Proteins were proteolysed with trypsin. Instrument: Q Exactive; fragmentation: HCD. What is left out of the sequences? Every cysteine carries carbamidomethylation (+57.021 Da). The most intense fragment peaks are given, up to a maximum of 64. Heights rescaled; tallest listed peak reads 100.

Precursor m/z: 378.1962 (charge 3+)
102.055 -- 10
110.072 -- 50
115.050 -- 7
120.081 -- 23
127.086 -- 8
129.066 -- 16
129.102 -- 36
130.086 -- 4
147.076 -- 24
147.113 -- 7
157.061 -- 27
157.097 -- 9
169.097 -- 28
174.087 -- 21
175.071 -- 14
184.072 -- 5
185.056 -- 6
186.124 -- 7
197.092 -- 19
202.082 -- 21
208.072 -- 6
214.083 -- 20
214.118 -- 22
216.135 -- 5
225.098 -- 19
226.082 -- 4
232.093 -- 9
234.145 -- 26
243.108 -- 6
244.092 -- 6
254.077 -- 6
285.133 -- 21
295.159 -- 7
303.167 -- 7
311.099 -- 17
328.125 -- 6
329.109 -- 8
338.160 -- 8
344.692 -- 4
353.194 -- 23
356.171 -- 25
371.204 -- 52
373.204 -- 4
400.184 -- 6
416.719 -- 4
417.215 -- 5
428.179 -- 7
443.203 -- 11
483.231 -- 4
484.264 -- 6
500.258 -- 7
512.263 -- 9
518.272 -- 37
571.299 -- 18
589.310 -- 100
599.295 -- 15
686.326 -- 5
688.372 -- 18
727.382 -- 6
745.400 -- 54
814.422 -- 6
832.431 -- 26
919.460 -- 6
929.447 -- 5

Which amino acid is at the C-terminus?
It is lysine (K).

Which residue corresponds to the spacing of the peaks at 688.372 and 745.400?
Here the gap is 57.028, a match for glycine (G) with its residue mass of 57.021.

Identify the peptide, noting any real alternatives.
{"VNSSGVAFHSK": "99%"}

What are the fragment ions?
| m/z | ion |
|---|---|
| 110.072 | imm. H |
| 120.081 | imm. F |
| 129.102 | y1-H2O |
| 130.086 | y1-NH3 |
| 147.076 | internal SS-CO |
| 147.113 | y1 |
| 157.061 | internal SS-H2O |
| 157.097 | internal GV |
| 174.087 | internal NS-CO |
| 175.071 | internal SS |
| 184.072 | internal NS-H2O |
| 186.124 | a2 |
| 197.092 | b2-NH3 |
| 202.082 | internal NS |
| 214.083 | internal SSG-H2O |
| 214.118 | b2 |
| 216.135 | y2-H2O |
| 225.098 | internal HS |
| 232.093 | internal SSG |
| 234.145 | y2 |
| 285.133 | internal FH |
| 295.159 | y5^2 |
| 344.692 | y6^2 |
| 353.194 | y3-H2O |
| 356.171 | internal AFH |
| 371.204 | y3 |
| 373.204 | y7^2 |
| 416.719 | y8^2 |
| 428.179 | b5-NH3 |
| 443.203 | internal AFHS |
| 500.258 | y4-H2O |
| 518.272 | y4 |
| 571.299 | y5-H2O |
| 589.310 | y5 |
| 688.372 | y6 |
| 727.382 | y7-H2O |
| 745.400 | y7 |
| 814.422 | y8-H2O |
| 832.431 | y8 |
| 919.460 | y9 |

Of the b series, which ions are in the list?
b2.

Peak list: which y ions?
y1, y2, y3, y4, y5, y6, y7, y8 and y9.

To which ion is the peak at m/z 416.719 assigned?
m/z 416.719: y8^2, the last 8 residues (SGVAFHSK), charge 2+.